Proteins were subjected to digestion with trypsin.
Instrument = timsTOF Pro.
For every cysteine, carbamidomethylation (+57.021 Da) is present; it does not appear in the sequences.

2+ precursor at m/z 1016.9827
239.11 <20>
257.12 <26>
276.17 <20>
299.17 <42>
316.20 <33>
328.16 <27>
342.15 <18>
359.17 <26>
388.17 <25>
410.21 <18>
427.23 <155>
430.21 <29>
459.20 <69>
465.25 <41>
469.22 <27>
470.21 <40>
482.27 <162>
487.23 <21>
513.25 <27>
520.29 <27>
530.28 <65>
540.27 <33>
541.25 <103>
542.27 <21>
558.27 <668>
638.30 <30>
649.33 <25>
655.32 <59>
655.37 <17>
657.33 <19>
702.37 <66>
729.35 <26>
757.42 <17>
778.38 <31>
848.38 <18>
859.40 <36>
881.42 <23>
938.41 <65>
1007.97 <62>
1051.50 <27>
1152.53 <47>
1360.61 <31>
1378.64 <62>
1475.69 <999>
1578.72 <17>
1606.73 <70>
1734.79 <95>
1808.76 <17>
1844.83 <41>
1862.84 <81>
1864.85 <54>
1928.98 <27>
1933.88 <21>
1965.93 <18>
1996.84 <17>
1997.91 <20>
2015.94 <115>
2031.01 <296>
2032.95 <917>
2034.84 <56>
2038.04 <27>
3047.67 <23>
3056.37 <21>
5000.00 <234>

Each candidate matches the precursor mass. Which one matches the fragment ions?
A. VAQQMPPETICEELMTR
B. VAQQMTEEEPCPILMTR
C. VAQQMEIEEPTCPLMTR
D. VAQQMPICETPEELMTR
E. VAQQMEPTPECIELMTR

Which one? A, VAQQMPPETICEELMTR. b and y ions with a match: 18 for A, 10 for B, 10 for C, 14 for D and 12 for E.

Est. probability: 99%
Marked peaks: internal QQ 257.12 | y2 276.17 | b3 299.17 | internal AQQ 328.16 | internal QQM 388.17 | b4-17 410.21 | b4 427.23 | internal AQQM 459.20 | y4 520.29 | a5 530.28 | b5-18 540.27 | b5-17 541.25 | b5 558.27 | b6-17 638.30 | y5 649.33 | b6 655.32 | y12-18^2 729.35 | y6 778.38 | b8 881.42 | y7 938.41 | precursor-18^2 1007.97 | y8 1051.50 | y9 1152.53 | y11-18 1360.61 | y11 1378.64 | y12 1475.69 | y13 1606.73 | y14 1734.79 | y15-18 1844.83 | y15 1862.84 | y16 1933.88 | precursor 2032.95